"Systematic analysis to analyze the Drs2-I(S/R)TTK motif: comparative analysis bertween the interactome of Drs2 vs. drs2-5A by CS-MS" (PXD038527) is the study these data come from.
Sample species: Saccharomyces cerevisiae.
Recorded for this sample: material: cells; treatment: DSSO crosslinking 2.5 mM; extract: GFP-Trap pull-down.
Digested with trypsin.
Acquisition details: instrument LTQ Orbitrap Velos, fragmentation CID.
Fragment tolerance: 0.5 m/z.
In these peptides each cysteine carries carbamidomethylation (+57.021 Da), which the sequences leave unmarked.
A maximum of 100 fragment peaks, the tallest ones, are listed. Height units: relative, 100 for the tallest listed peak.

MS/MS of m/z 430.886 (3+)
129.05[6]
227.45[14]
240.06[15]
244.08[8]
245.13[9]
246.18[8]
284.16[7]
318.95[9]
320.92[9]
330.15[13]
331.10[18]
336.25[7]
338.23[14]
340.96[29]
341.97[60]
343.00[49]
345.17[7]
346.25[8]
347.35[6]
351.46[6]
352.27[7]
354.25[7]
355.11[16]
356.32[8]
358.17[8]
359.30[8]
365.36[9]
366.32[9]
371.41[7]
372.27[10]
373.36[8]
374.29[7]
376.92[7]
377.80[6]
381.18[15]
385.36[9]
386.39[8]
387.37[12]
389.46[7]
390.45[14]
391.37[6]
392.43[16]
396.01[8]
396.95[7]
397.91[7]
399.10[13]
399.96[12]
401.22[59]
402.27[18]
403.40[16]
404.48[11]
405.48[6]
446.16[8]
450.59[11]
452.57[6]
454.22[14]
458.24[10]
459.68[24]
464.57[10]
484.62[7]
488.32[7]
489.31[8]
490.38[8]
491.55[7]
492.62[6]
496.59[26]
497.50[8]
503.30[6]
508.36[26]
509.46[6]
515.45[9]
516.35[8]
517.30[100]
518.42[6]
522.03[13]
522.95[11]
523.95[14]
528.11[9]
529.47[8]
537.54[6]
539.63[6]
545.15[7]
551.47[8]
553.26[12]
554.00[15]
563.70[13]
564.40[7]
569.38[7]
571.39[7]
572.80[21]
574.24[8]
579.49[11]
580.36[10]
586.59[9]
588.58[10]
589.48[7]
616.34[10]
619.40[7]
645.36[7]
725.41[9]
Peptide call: EQDVHLDGIHK
Probability correct: 0.99
Mods: none
Elemental formula: C55H87N17O19
Calculated monoisotopic mass: 1289.6364 Da
Bond coverage: 5 of 10
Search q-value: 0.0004
From protein: t-SNARE affecting a late Golgi compartment protein 1 (TLG1, Q03322)
Protein's organism: Saccharomyces cerevisiae
Matched peaks: 517.30 is y9(2+); 341.97 is y6(2+); 401.22 is y7-H2O(2+); 459.68 is y8(2+); 355.11 is b3-H2O; 240.06 is b2-H2O; 454.22 is y4 or b4-H2O; 284.16 is y2; 569.38 is y5